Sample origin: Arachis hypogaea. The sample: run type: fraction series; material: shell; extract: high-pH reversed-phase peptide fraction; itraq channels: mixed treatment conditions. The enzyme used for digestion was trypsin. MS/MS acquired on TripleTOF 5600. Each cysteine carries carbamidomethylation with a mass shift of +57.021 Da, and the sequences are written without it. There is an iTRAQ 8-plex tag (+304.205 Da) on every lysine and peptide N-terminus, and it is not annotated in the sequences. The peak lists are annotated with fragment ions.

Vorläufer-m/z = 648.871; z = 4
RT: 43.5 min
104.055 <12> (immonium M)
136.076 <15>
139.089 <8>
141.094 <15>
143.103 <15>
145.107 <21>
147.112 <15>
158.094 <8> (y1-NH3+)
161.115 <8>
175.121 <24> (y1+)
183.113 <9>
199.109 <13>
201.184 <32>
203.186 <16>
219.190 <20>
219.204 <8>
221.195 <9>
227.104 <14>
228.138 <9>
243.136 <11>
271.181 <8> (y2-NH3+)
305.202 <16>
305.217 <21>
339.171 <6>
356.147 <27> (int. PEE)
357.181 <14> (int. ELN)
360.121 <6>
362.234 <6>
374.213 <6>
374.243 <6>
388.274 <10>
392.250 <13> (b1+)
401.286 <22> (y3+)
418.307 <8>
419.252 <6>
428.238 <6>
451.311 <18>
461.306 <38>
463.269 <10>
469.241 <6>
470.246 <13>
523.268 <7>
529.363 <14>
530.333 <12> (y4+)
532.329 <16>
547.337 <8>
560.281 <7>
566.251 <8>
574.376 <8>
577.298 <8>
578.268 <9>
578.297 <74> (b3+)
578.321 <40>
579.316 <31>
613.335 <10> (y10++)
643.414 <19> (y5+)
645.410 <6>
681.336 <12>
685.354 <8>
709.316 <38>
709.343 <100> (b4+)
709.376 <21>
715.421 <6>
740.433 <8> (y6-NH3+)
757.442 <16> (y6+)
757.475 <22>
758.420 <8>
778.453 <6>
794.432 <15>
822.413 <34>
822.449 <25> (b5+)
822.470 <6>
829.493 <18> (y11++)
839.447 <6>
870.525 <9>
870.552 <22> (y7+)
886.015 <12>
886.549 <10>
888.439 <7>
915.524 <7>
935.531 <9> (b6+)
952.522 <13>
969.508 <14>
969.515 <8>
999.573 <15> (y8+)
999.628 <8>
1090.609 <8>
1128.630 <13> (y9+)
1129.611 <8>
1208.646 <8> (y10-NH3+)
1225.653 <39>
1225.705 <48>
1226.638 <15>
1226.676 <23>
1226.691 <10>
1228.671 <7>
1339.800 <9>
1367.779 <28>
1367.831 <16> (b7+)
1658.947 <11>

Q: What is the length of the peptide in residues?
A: 17 residues.

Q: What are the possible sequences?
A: SADMLLKPEELNLELIR
Reliability: firm, 99%
Other possibilities: none

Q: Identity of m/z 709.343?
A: Ion b4+ is the peak at m/z 709.343: the first 4 residues (SADM), charge 1+.

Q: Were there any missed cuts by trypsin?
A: No missed cleavages.

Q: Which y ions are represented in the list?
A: y1, y3, y4, y5, y6, y7, y8, y9, y10 and y11.

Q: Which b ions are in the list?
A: b1, b3, b4, b5, b6 and b7.